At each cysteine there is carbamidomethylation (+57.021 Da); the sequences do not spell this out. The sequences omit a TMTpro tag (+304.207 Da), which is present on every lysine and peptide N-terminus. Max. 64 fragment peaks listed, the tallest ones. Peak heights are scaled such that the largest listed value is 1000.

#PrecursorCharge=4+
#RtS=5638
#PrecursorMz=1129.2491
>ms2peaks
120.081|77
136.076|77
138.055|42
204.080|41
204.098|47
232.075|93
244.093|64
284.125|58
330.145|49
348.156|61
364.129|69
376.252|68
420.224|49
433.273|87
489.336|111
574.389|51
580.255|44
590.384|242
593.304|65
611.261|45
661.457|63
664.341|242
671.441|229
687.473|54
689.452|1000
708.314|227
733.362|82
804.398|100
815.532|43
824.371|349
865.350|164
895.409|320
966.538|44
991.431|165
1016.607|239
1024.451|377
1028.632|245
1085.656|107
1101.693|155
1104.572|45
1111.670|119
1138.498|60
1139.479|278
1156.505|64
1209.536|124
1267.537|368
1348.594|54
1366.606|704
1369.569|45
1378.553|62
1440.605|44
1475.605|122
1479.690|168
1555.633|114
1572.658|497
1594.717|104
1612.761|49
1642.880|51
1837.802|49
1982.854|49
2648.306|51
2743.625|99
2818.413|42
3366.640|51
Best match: QCACAEDQVLDADGVTCLANPSYVPPPQCQPGEFACAN, strong, 90%
Modified residues: only the fixed ones
Calculated mass: 4512.9714 Da
Error: -0.9 ppm
Bond coverage: 18 of 37
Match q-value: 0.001
Source protein: Prolow-density lipoprotein receptor-related protein 1 (Lrp1, G3V928)
Protein positions: 827-864
Taxon: Rattus norvegicus
Observed mass: 4512.967 Da
Labelled peaks: {"204.098": "y2", "364.129": "y3", "865.350": "y8", "1378.553": "y12", "1475.605": "y13", "1572.658": "y14", "433.273": "b1", "593.304": "b2", "664.341": "b3", "824.371": "b4", "895.409": "b5", "1024.451": "b6", "1139.479": "b7", "1267.537": "b8", "1366.606": "b9", "1479.690": "b10", "1594.717": "b11", "1837.802": "b14", "1555.633": "y14-NH3", "1348.594": "b9-H2O", "204.080": "CA-CO internal", "232.075": "CA internal", "244.093": "DQ internal", "284.125": "PGE internal", "330.145": "PSY-H2O internal", "348.156": "PSY internal", "420.224": "PPPQ internal", "580.255": "PPPQC internal", "611.261": "PPQCQ internal", "708.314": "PPPQCQ internal", "120.081": "F immonium", "136.076": "Y immonium"}

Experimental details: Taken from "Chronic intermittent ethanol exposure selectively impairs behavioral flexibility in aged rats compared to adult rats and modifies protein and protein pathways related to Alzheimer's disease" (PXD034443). Taxonomy: Rattus norvegicus. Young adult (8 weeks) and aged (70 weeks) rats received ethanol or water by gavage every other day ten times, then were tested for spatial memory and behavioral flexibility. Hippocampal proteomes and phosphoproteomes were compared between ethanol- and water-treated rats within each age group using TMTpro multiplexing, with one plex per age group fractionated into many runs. Sample conditions: material: hippocampus; time: young adult (8 weeks old at start); tmt mix: ethanol gavage and water gavage rats; fraction: 11. Enzyme used for proteolysis: trypsin. The mass spectrometer was Q Exactive HF.